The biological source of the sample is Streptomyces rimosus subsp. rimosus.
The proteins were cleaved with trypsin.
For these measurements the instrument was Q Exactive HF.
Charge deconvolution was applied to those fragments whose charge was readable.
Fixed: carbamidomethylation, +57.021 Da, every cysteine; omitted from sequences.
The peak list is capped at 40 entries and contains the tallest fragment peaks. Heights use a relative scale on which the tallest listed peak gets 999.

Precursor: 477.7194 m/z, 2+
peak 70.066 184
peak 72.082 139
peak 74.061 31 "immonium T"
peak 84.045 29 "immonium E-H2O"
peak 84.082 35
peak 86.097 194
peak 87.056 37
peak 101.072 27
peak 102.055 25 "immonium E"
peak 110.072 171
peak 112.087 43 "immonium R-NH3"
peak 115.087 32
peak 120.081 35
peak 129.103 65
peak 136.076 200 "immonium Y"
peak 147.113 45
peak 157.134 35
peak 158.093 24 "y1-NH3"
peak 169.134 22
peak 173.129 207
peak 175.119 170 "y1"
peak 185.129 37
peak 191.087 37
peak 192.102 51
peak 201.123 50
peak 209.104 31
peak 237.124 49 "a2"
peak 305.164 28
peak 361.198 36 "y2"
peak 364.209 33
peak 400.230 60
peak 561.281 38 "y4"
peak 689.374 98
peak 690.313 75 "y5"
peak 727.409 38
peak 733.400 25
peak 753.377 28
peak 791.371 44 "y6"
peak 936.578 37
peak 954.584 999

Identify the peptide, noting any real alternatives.
YTEAEWR
Confidence: very high, 99%

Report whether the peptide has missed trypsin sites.
No missed cleavages.

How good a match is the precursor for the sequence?
m/z calculated: 477.7194. Resulting error: -0.1 ppm.

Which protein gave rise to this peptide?
DUF397 domain-containing protein (SRIMR7_29910, A0ABY3Z8A6), residues 55 to 61.

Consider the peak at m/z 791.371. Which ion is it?
The m/z 791.371 peak is y6, meaning the last 6 residues (TEAEWR), charge 1+.